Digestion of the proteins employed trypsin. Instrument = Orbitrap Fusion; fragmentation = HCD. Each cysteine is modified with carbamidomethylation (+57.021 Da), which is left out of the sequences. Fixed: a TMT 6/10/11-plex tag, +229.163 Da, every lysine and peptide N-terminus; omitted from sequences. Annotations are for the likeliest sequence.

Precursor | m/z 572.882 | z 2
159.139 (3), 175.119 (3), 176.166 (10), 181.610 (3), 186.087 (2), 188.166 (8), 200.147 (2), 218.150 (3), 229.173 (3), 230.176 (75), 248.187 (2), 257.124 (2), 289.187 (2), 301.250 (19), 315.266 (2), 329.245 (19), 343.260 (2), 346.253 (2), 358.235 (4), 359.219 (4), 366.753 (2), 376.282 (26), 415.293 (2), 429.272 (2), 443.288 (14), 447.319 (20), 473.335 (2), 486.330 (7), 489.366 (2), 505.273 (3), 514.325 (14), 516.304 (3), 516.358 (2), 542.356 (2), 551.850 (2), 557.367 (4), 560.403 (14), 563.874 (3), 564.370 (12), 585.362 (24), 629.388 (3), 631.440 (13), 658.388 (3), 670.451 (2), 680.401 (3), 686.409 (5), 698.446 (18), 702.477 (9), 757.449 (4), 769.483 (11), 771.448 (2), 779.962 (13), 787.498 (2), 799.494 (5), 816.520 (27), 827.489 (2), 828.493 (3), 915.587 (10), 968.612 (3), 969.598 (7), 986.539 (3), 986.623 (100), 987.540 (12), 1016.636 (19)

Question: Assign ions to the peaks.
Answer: a1 (301.25), b1 (329.25), y1 (376.28), a2 (415.29), b2 (443.29), y2 (447.32), a3 (486.33), b3 (514.33), a4 (557.37), y3 (560.40), p-H2O++ (563.87), p-NH3++ (564.37), b4 (585.36), y4 (631.44), a5 (670.45), b5 (698.45), y5 (702.48), b6 (769.48), y6-NH3 (799.49), y6 (816.52)

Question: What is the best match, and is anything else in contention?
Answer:
#1 VNAALAK (prob. 0.98)